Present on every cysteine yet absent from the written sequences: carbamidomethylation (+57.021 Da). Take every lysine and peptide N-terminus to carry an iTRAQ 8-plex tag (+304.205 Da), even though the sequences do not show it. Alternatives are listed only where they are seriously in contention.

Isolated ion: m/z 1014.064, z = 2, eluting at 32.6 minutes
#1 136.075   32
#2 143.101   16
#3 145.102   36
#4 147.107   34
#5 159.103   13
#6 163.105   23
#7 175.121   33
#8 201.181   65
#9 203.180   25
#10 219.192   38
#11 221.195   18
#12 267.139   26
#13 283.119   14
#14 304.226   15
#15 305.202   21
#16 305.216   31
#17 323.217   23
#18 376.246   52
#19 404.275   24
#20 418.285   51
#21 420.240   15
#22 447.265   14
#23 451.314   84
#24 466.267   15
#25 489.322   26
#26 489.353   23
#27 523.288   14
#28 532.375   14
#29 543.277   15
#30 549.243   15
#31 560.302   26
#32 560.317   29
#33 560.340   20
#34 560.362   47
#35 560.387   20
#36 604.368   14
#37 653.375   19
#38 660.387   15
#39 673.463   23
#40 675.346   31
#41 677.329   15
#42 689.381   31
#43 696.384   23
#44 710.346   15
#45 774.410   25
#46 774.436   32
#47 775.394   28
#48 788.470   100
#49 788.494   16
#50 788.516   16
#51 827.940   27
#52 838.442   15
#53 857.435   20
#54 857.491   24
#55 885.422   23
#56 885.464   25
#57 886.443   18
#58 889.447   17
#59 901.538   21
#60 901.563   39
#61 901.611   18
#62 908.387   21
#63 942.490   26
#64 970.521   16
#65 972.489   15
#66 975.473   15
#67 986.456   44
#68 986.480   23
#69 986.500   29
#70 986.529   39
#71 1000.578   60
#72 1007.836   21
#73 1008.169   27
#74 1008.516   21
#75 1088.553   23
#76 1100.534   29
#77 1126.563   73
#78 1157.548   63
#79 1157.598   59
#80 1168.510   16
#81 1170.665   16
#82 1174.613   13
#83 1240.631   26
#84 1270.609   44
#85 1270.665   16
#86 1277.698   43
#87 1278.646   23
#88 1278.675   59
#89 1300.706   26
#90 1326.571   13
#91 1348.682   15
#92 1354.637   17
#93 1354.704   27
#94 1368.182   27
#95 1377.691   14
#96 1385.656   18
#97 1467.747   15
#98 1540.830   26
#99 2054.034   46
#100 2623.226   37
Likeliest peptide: ALAIDLPGN[+0.9840]GFSDK
Confidence: near certain, 98%
Modified residues: deamidation on N9
Molecular formula: C77[13C]14H147N21[15N]2O28
Calculated monoisotopic mass: 2026.1196 Da
Cleavages seen: 9 of 13
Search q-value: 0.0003
Explained peaks:
ion	m/z
y1	451.314
y3	653.375
y6	972.489
y8	1126.563
y11	1467.747
b1	376.246
b3	560.362
b4	673.463
b5	788.470
b6	901.563
b9	1170.665
a3	532.375

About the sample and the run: The material is from Arachis hypogaea. Conditions of this sample: run type: fraction series; material: shell; extract: high-pH reversed-phase peptide fraction; itraq channels: mixed treatment conditions. Proteolysis: trypsin. Recorded on TripleTOF 5600.